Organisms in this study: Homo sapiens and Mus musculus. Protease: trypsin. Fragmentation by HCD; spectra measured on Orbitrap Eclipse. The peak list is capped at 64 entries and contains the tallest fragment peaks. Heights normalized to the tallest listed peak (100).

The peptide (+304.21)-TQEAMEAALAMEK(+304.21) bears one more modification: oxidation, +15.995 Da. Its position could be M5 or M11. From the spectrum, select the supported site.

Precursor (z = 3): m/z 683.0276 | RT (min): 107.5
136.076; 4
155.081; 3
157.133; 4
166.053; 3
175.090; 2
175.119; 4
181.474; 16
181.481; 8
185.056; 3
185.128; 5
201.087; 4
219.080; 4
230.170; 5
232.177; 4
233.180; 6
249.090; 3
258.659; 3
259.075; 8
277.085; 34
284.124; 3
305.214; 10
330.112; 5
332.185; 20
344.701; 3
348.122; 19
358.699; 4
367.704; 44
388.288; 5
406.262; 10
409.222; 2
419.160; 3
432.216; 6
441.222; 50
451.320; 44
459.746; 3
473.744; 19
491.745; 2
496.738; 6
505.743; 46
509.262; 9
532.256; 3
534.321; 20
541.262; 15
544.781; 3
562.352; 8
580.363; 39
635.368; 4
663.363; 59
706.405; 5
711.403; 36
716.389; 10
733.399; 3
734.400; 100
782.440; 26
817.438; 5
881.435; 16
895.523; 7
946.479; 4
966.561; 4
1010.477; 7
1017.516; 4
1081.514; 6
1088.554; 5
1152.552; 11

The fragment evidence, y(3) at 711.403, y(4) at 782.440 and b(5) at 881.435, agrees with M5 but not with M11. The modification is located at M5, i.e. (+304.21)-TQEAM(+15.99)EAALAMEK(+304.21).

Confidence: almost certain
Identified fragments:
451.320: y(1)
580.363: y(2)
711.403: y(3)
782.440: y(4)
895.523: y(5)
966.561: y(6)
406.262: b(1)
534.321: b(2)
663.363: b(3)
734.400: b(4)
881.435: b(5)
1010.477: b(6)
1081.514: b(7)
1152.552: b(8)
562.352: y(2)-H2O
716.389: b(4)-H2O
817.438: b(5)-CH4SO
946.479: b(6)-CH4SO
1017.516: b(7)-CH4SO
1088.554: b(8)-CH4SO
635.368: a(3)
706.405: a(4)
157.133: int(AL-CO)
185.128: int(AL)
201.087: int(EA)
219.080: int(AM(+15.99))
249.090: int(M(+15.99)E-CO)
259.075: int(M(+15.99)E-H2O)
277.085: int(M(+15.99)E)
330.112: int(EAM(+15.99)-H2O)
348.122: int(EAM(+15.99))
419.160: int(AM(+15.99)EA)
305.214: intact tag